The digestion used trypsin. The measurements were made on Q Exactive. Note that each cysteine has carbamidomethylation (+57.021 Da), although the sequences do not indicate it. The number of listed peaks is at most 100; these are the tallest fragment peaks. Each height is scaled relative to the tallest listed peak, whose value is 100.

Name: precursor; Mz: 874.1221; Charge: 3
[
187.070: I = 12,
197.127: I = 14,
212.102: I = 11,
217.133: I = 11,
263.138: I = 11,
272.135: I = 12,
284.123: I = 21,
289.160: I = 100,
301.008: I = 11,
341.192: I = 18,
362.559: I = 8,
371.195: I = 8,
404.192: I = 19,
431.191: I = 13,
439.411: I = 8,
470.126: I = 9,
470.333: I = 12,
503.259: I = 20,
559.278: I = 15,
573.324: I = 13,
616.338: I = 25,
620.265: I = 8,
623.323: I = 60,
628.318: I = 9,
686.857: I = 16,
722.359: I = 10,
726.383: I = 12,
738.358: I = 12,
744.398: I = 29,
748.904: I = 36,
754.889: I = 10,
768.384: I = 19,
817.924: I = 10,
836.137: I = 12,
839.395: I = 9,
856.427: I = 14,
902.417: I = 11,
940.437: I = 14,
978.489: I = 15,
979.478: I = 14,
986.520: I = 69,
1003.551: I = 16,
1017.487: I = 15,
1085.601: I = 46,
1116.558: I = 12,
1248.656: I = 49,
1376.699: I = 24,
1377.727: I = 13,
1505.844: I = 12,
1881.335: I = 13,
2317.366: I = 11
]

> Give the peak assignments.
289.160 (y2 +NR), 404.192 (y3 +D), 503.259 (y4 +V), 616.338 (y5 +L), 744.398 (y6 +Q), 986.520 (y8 +IE), 1085.601 (y9 +V), 1248.656 (y10 +Y), 1376.699 (y11 +Q), 197.127 (b2 +VP), 902.417 (b8), 1116.558 (b10 +TI), 686.857 (b12^2 +KQ), 768.384 (b13^2 +Y), 817.924 (b14^2 +V), 272.135 (y2-NH3), 726.383 (y6-H2O), 856.427 (y7-NH3), 187.070 (int. GE), 263.138 (int. YV), 284.123 (int. PGE), 431.191 (int. PGEF)

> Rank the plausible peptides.
1. VPGEFKDETIKQYVIEQLVDNR, high, 99%

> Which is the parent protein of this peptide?
Putative Peptidyl-prolyl cis-trans isomerase D (NITMOv2_0866, A0A0K2G8J9), residues 72 to 93.

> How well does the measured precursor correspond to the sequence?
The m/z calculates to 874.1254, so the error is -3.8 ppm.

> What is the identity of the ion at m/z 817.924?
The peak at m/z 817.924 comes from b14^2, that is, the first 14 residues (VPGEFKDETIKQYV), charge 2+.

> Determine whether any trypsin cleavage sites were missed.
The sequence shows 2: after K6 and K11.